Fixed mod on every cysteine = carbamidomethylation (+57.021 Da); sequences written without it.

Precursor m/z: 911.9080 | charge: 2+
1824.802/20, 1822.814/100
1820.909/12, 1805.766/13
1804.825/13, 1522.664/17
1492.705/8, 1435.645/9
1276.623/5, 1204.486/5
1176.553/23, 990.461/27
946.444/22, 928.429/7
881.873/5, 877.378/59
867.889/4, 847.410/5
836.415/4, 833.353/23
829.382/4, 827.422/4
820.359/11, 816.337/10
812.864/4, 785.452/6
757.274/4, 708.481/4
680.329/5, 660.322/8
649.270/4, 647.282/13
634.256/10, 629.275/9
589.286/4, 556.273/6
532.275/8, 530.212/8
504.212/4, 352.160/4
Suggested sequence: AQTSCVWLGCGAEGGAAK, probability 90%
Formula: C75H119N23O26S2
Theoretical neutral mass: 1821.8138 Da
Intensity explained: 70%
Cleavages seen: 8 of 17
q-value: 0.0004
Residues whose order the peaks leave open: A1-T3, C5-V6, G11-A12, E13-K18
Peaks accounted for: 530.21 = b5-H2O, 532.28 = y6, 629.28 = b6-H2O, 647.28 = b6, 660.32 = y8, 816.34 = b7-NH3, 820.36 = y9, 833.35 = b7, 867.89 = y17-NH3++, 877.38 = y10, 928.43 = b8-H2O, 946.44 = b8, 990.46 = y11, 1176.55 = y12, 1435.65 = y14, 1522.66 = y15, 1822.81 = prec

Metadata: Digestion was done with trypsin. Spectra from timsTOF Pro.